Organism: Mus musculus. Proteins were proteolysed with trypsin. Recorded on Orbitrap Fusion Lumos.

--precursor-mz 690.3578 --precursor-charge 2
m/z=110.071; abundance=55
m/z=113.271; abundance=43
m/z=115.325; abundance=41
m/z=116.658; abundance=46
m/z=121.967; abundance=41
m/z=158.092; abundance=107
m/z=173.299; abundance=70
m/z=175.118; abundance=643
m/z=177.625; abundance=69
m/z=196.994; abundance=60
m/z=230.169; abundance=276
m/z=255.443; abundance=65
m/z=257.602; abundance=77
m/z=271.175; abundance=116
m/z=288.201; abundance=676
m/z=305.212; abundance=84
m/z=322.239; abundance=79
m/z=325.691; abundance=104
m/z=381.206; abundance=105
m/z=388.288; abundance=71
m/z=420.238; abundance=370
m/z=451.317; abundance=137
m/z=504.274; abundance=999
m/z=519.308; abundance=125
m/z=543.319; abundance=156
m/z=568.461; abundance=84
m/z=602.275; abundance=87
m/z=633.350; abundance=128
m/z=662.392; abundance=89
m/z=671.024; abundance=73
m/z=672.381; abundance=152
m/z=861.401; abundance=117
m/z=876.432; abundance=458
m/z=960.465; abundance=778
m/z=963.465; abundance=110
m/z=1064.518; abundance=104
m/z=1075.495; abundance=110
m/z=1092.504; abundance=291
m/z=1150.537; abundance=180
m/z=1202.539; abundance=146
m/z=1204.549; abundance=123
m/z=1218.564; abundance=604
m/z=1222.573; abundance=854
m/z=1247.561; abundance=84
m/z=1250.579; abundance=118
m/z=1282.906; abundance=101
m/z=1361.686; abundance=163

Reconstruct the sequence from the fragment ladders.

Given a precursor m/z of 690.3578 and a charge of 2+, the neutral mass equals 1378.701 Da.

y series, reading in from the C-terminus, initial value water plus a proton (19.018):
y1 175.118: +156.100 = R
y2 288.201: +113.083 = L/I
y4 504.274: +216.073 = perhaps D + T, or E + S (order unknown)
y? 861.401: +357.127 = an unresolved gap
y? 960.465: +99.064 = V
Spacing between the final y ion and MH+: 419.24 = D with the terminal +304.21

b ions in order from the N-terminus, measured from a proton (1.007):
b1 420.238: +419.231 = D with the terminal +304.21
b2 519.308: +99.070 = V
b3 633.350: +114.042 = N
b5 876.432: +243.082 = perhaps D + Q, or E + N, or G + W (order unknown)
b6 963.465: +87.033 = S
b7 1092.504: +129.039 = E
Gap from the last b ion to MH+ - H2O: 269.19 = perhaps L/I + R (order unknown)

Result: (+304.21)-DVN[gap 243.082]SELR, incomplete where a mass is shown. Each L may be isoleucine.

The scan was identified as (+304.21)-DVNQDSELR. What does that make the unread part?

Gap 243.082 -> QD (243.086)
Peptide mass: 1378.701 Da (calculated).

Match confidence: almost certain
Annotation: 158.092 y1-NH3 | 175.118 y1 | 271.175 y2-NH3 | 288.201 y2 | 305.212 tag ion | 420.238 b1 | 504.274 y4 | 519.308 b2 | 602.275 y5-NH3 | 633.350 b3 | 861.401 y7 | 876.432 b5 | 960.465 y8 | 963.465 b6 | 1064.518 a7 | 1092.504 b7